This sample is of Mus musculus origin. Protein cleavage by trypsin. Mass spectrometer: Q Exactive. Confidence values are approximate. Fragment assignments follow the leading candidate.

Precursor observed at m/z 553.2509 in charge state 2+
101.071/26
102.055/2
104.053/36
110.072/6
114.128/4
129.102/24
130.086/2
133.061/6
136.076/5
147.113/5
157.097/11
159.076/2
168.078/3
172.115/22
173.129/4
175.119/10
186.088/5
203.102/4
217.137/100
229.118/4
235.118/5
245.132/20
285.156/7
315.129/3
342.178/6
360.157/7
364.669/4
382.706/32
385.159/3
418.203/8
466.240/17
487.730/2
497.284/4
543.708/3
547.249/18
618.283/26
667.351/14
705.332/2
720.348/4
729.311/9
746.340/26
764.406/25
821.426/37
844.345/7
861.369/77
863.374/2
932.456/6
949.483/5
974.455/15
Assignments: 175.119: y(1), 418.203: y(3), 547.249: y(4), 618.283: y(5), 746.340: y(6), 861.369: y(7), 974.455: y(8), 487.730: y(8)^2+, 245.132: b(2), 360.157: b(3), 729.311: y(6)-NH3, 364.669: y(6)-H2O^2+, 844.345: y(7)-NH3, 217.137: a(2), 229.118: LD internal, 315.129: DQA internal, 101.071: Imm-Q, 102.055: Imm-E, 104.053: Imm-M
Match: MLDQAENER
Posterior probability: 99%
Mods: none
Formula: C43H72N14O18S
Calculated mass: 1104.4870 Da
Precursor mass error: +0.2 ppm
Share of listed intensity explained: 59%
Bond coverage: 7 of 8
Order not shown by the fragments: N7-E8